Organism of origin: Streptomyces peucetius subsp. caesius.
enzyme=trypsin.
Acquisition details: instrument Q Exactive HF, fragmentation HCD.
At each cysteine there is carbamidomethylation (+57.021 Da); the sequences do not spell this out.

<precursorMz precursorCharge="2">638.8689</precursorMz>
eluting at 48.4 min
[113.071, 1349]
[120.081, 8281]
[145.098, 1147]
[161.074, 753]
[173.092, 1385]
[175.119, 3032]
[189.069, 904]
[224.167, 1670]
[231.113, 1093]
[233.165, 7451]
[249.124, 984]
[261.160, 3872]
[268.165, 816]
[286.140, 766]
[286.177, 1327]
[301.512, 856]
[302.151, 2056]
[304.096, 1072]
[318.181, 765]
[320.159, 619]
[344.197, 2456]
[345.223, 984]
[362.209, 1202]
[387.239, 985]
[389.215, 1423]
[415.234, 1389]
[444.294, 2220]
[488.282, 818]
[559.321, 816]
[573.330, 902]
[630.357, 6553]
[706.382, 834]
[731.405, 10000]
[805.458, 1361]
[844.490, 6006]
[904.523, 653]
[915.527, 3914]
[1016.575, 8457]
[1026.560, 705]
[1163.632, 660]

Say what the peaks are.
175.119: y1 +R
345.223: y3 +AV
444.294: y4 +V
630.357: y6 +GE
731.405: y7 +T
844.490: y8 +L
915.527: y9 +A
1016.575: y10 +T
1163.632: y11 +F
261.160: b2 +IF
362.209: b3 +T
344.197: b3-H2O
415.234: b4-H2O
233.165: a2
145.098: int TA-CO
173.092: int TA
231.113: int FT-H2O
249.124: int FT
268.165: int TAL-H2O
286.140: int GEV
286.177: int TAL
302.151: int FTA-H2O
320.159: int FTA
120.081: imm(F)

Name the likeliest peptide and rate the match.
IFTALTGEVAVR - very strong
Likely also present: GMDAVVFAVGNAK [z=2] - b2 189.069, b3 304.096, y4 389.215, y5 488.282, y6 559.321, y8 805.458, y9 904.523